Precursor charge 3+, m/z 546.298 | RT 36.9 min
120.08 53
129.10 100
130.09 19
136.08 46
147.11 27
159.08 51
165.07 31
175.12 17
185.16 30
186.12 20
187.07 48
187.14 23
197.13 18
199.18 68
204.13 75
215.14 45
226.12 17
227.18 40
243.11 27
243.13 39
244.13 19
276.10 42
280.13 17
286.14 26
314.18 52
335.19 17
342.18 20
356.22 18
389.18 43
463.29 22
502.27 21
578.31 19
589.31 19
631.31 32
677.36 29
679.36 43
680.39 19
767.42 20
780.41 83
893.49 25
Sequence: M(ox)QLLEIITTDKTSK 99%
Explained intensity: 37%; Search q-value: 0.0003; From protein: Trifunctional enzyme subunit alpha, mitochondrial (Hadha, Q8BMS1); Protein positions: 506-519; Taxon: Mus musculus; Observed mass: 1635.872 Da; Residues the ladder does not order: M1-Q2, T12-S13
What each peak is:
120.08 53 unassigned
129.10 100 y1-H2O
130.09 19 y1-NH3
136.08 46 unassigned
147.11 27 y1
159.08 51 unassigned
165.07 31 unassigned
175.12 17 unassigned
185.16 30 unassigned
186.12 20 unassigned
187.07 48 unassigned
187.14 23 unassigned
197.13 18 unassigned
199.18 68 unassigned
204.13 75 unassigned
215.14 45 unassigned
226.12 17 unassigned
227.18 40 unassigned
243.11 27 unassigned
243.13 39 unassigned
244.13 19 unassigned
276.10 42 b2
280.13 17 unassigned
286.14 26 unassigned
314.18 52 unassigned
335.19 17 y3
342.18 20 unassigned
356.22 18 internal LLE
389.18 43 b3
463.29 22 y4
502.27 21 b4
578.31 19 y5
589.31 19 unassigned
631.31 32 b5
677.36 29 unassigned
679.36 43 y6
680.39 19 unassigned
767.42 20 unassigned
780.41 83 y7
893.49 25 y8

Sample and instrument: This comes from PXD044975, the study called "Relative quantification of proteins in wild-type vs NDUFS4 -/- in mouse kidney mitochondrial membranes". The origin of the sample is Mus musculus. Sample details: material: kidney mitochondrial membranes; genotype: Ndufs4 knockout (-/-); health: Leigh syndrome model; time: age 4-5 weeks. The digestion used trypsin. The instrument was Q Exactive HF, and the fragmentation method was HCD.